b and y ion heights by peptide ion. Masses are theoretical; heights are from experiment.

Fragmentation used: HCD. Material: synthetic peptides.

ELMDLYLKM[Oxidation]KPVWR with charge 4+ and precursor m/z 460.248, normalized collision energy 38
175.1190 22 y1
243.1339 2 b2
278.1548 2 y6^3
279.1634 15 y4^2
343.2108 2 y5^2
361.1983 18 y2
374.1744 1 b3
412.9023 2 y9^3
416.7285 6 y6^2
450.5969 3 y10^3
460.2667 31 y3
480.7760 19 y7^2
488.9392 2 y11^3
537.3181 17 y8^2
557.3195 100 y4
618.8497 18 y9^2
675.3917 5 y10^2
685.4144 28 y5
732.9052 9 y11^2
832.4498 19 y6
960.5447 9 y7
1073.6288 2 y8

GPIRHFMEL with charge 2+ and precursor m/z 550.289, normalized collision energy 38
132.1019 24 y1
155.0815 14 b2
261.1445 3 y2
268.1656 3 b3
281.1664 24 b5^2
354.7007 76 b6^2
420.2209 21 b7^2
424.2667 47 b4
484.7422 11 b8^2
561.3256 100 b5
708.3940 56 b6
832.4134 11 y6
839.4345 21 b7
945.4975 10 y7
968.4771 11 b8

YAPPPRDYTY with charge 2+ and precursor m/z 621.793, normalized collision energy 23
235.1077 4 b2
456.2165 3 y7^2
504.7429 100 y8^2
540.2615 1 y9^2
814.3730 2 y6
911.4258 5 y7
1008.4785 9 y8

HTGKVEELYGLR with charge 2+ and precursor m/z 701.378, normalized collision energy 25
175.1190 12 y1
239.1139 100 b2
288.2030 2 y2
296.1353 4 b3
345.2245 10 y3
424.2303 16 b4
508.2878 5 y4
523.2987 11 b5
553.8138 3 y9^2
582.3246 7 y10^2
621.3719 15 y5
632.8484 73 y11^2
652.3413 9 b6
750.4145 14 y6
781.3839 6 b7
879.4570 28 y7
978.5255 43 y8
1057.5312 5 b9
1106.6205 8 y9
1163.6418 100 y10
1227.6368 5 b11
1264.6896 26 y11